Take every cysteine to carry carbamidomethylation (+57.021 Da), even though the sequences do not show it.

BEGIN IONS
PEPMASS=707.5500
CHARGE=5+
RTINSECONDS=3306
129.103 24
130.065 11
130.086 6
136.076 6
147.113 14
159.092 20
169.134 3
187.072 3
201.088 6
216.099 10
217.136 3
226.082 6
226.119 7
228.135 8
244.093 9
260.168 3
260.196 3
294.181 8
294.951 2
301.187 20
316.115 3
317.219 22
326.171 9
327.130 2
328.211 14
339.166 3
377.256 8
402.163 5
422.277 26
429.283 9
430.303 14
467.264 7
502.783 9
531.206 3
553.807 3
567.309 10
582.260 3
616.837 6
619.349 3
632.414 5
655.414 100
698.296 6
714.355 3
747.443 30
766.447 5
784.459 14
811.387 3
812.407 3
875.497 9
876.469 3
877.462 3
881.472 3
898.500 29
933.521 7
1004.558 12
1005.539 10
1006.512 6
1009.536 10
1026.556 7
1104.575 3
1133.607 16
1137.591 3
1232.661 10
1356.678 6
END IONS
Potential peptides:
1. KPPVPLDWAEVQSQGEETNASDQQNEPQLGLK isolated at M+1, 75%
2. KPPVPLDWAEVQSQGEETN[Deamidated]ASDQQNEPQLGLK, 5%
3. KPPVPLDWAEVQSQ[Deamidated]GEETNASDQQNEPQLGLK, 5%
Protein's organism: Homo sapiens | Observed mass: 3532.714 Da (M+1 peak)
Fragment ions, taking the likeliest candidate: {"y1-H2O": 129.10, "y1-NH3": 130.09, "y1": 147.11, "W immonium": 159.09, "internal GE": 187.07, "internal AE": 201.09, "internal QS": 216.10, "internal PQ": 226.12, "internal VQ": 228.14, "internal DQ": 244.09, "b5 2+": 260.17, "y2": 260.20, "internal PPV": 294.18, "internal GEE": 316.12, "y3": 317.22, "internal PLD": 326.17, "y6 2+": 328.21, "internal SQGE": 402.16, "b4": 422.28, "y4": 430.30, "b8 2+": 467.26, "b9 2+": 502.78, "b10 2+": 567.31, "b11 2+": 616.84, "internal PPVPLD": 619.35, "b6": 632.41, "y6": 655.41, "y13 2+": 714.36, "b7": 747.44, "y7-H2O": 766.45, "y7": 784.46, "y8-NH3": 881.47, "y8": 898.50, "b8": 933.52, "b9": 1004.56, "y9-NH3": 1009.54, "y9": 1026.56, "b10": 1133.61, "y10-NH3": 1137.59, "b11": 1232.66, "y12": 1356.68}

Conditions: The origin of the sample is Homo sapiens. Enzymatic digestion was performed using trypsin. Tandem mass spectra were obtained by HCD.